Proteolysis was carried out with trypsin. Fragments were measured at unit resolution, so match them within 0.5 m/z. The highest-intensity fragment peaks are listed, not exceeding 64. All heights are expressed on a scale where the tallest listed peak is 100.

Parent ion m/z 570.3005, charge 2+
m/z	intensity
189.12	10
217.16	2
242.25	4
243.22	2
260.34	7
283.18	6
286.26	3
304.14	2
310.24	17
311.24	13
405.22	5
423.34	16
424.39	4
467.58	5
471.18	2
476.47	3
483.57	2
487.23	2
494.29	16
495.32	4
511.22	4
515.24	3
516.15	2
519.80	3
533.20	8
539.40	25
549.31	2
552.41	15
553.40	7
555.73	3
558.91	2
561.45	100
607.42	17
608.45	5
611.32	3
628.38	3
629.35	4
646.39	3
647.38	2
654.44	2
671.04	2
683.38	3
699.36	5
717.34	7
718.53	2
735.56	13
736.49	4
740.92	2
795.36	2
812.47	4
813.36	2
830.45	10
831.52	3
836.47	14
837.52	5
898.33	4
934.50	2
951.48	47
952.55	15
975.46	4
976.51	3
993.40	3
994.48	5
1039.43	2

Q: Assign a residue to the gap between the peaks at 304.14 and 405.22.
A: Spacing 101.08 -> threonine (T), residue mass 101.05.

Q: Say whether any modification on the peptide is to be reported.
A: No modification to report.

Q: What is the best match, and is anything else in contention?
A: TSDTQLALYK
Confidence: 99%

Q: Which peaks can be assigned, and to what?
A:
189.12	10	b2
217.16	2	?
242.25	4	?
243.22	2	?
260.34	7	?
283.18	6	?
286.26	3	b3-H2O
304.14	2	b3
310.24	17	y2
311.24	13	?
405.22	5	b4
423.34	16	y3
424.39	4	y3 isotope
467.58	5	?
471.18	2	?
476.47	3	?
483.57	2	?
487.23	2	?
494.29	16	y4
495.32	4	y4 isotope
511.22	4	?
515.24	3	b5-H2O
516.15	2	?
519.80	3	y9++
533.20	8	b5
539.40	25	?
549.31	2	?
552.41	15	?
553.40	7	?
555.73	3	?
558.91	2	?
561.45	100	precursor-H2O++
607.42	17	y5
608.45	5	y5 isotope
611.32	3	?
628.38	3	b6-H2O
629.35	4	b6-NH3
646.39	3	b6
647.38	2	?
654.44	2	?
671.04	2	?
683.38	3	?
699.36	5	b7-H2O
717.34	7	b7
718.53	2	?
735.56	13	y6
736.49	4	y6 isotope
740.92	2	?
795.36	2	?
812.47	4	b8-H2O
813.36	2	?
830.45	10	b8
831.52	3	b8 isotope
836.47	14	y7
837.52	5	y7 isotope
898.33	4	?
934.50	2	y8-NH3
951.48	47	y8
952.55	15	y8 isotope
975.46	4	b9-H2O
976.51	3	?
993.40	3	?
994.48	5	?
1039.43	2	?